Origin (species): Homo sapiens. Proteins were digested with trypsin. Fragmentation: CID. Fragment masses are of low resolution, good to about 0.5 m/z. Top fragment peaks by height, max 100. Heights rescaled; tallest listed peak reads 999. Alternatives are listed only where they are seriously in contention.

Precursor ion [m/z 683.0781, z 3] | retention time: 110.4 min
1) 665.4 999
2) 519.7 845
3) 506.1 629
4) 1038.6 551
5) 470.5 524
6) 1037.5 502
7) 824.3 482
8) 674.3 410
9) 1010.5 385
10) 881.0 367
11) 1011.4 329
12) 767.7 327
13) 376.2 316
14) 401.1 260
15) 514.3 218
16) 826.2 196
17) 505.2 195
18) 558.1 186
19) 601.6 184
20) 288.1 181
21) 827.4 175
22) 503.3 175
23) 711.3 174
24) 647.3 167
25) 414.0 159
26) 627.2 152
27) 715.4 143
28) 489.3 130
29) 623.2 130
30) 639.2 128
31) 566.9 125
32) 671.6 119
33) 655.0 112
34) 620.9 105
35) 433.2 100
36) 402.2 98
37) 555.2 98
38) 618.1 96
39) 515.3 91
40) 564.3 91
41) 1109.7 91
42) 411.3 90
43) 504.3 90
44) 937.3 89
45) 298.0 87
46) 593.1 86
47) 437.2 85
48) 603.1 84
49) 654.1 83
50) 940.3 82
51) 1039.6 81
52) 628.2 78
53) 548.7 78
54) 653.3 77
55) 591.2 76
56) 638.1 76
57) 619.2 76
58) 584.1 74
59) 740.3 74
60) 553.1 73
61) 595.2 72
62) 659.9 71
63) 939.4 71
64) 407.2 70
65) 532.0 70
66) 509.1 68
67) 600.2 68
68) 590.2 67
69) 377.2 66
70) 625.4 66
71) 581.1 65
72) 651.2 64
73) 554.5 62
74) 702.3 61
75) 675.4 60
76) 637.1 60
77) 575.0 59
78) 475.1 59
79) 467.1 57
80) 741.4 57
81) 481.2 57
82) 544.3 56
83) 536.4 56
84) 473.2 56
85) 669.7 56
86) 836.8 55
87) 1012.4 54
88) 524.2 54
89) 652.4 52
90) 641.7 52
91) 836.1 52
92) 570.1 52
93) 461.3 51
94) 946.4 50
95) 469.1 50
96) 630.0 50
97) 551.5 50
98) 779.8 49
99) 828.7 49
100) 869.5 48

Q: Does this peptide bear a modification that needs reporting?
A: Yes. What should be reported: a TMT 6/10/11-plex tag on the N-terminus and carbamidomethylation on C2.

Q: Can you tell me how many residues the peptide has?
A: 16 residues long.

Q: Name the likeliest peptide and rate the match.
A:
1) [TMT6plex]-LC[Carbamidomethyl]PPELAPAELLLLLR, probability 0.99

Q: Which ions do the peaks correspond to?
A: y9^2 = 519.7; y8^2 = 470.5; y9 = 1037.5; b13^2 = 824.3; b7 = 1010.5; b12^2 = 767.7; y3 = 401.1; y4 = 514.3; b5 = 826.2; y2 = 288.1; b2 = 503.3; y5 = 627.2; y3 iso1 = 402.2; y4 iso1 = 515.3; b10^2 = 654.1; y5 iso1 = 628.2; b6 = 939.4; b3 = 600.2; a2 = 475.1; y7 = 869.5

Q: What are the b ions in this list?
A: b2, b3, b5, b6, b7, b10, b12 and b13.

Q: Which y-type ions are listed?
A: y2, y3, y4, y5, y7, y8 and y9.

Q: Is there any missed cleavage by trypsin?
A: None were missed.